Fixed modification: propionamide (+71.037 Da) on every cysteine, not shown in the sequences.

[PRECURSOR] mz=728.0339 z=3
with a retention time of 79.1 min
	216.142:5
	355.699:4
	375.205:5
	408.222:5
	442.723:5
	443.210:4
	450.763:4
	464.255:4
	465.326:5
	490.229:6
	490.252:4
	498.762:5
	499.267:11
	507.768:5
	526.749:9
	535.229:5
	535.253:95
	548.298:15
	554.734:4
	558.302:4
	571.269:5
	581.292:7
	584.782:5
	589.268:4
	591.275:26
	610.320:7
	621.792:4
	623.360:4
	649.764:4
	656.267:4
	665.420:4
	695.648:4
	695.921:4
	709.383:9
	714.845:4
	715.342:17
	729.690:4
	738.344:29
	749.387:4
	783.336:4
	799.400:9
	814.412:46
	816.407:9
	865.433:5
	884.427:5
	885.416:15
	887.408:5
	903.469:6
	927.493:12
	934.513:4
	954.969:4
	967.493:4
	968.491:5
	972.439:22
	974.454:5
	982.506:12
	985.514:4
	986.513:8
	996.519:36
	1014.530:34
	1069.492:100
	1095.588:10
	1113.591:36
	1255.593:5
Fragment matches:
mz,ion
375.205,y3
490.229,y4
591.275,y5
738.344,y6
885.416,y7
443.210,y7++
972.439,y8
1069.492,y9
535.253,y9++
584.782,y10++
1255.593,y11
715.342,b6
814.412,b7
927.493,b8
464.255,b8++
1014.530,b9
507.768,b9++
1113.591,b10
996.519,b9-H2O
498.762,b9-H2O++
1095.588,b10-H2O
548.298,b10-H2O++
Top hit: KPVTDCVISVPSFFTDAER
Match confidence: 99%
Chemical formula: C97H152N24O31S
Theoretical neutral mass: 2181.0776 Da
Explained intensity: 70%
Backbone bonds with an ion: 11 of 18
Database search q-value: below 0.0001
Protein: Heat shock protein 105 kDa (HSPH1, Q92598)
Location: 135-153
Protein's organism: Homo sapiens

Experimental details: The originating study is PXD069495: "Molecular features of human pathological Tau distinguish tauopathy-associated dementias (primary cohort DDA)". The sample comes from Homo sapiens. Recorded for this sample: material: cerebral cortex; clinical group: chronic traumatic encephalopathy; extract: sarkosyl-insoluble fraction. The protease here was trypsin. MS/MS acquired on timsTOF Pro.